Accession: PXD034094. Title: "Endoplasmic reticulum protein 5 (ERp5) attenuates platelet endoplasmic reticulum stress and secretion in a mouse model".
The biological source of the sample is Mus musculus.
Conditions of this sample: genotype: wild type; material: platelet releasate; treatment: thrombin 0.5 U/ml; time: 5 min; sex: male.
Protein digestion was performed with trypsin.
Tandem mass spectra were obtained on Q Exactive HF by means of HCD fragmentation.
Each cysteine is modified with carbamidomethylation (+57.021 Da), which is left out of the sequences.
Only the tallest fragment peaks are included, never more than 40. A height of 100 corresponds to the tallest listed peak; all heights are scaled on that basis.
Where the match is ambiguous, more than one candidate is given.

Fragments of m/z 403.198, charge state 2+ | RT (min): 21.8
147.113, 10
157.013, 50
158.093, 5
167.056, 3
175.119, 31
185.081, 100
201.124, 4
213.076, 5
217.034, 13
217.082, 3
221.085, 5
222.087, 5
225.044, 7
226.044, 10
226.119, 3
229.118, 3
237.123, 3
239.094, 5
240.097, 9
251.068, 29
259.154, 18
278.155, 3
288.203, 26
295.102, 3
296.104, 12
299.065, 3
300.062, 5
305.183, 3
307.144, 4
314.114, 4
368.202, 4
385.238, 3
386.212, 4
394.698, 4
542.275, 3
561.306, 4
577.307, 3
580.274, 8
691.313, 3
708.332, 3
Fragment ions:
m/z 147.113: y1
m/z 226.119: b2
m/z 307.144: y2
m/z 580.274: y5
m/z 691.313: y6-17
m/z 708.332: y6
Possible identities:
1. PQTATCK	60%
Neutral mass: 804.381 Da